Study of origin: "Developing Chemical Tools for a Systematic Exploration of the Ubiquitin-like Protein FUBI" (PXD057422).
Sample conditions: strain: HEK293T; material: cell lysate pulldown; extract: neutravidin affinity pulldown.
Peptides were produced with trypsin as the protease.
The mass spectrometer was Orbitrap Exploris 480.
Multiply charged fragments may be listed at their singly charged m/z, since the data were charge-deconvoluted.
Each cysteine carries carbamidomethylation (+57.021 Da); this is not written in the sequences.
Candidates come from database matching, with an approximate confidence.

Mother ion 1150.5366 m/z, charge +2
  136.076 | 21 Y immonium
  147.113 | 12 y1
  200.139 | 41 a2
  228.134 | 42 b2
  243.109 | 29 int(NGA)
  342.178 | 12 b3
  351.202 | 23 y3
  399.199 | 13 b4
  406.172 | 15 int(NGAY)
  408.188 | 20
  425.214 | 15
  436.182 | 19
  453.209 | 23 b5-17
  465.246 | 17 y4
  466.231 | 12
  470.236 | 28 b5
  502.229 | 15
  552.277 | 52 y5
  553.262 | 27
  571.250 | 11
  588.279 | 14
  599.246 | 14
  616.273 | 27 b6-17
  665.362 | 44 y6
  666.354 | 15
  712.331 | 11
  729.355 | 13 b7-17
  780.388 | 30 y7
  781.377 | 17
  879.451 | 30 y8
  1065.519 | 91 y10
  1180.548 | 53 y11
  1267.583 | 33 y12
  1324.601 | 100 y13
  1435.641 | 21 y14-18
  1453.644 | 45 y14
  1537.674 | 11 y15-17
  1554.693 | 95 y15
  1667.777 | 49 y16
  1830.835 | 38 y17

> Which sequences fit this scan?
  NLNGAYLTEGSN(+0.98)GEVDISNGFK (confidence 99%)

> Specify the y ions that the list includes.
y1, y3, y4, y5, y6, y7, y8, y10, y11, y12, y13, y14, y15, y16 and y17.

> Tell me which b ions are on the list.
b2, b3, b4 and b5.

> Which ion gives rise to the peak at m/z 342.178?
Ion: b3. m/z: 342.178. Corresponds to the first 3 residues (NLN), charge 1+.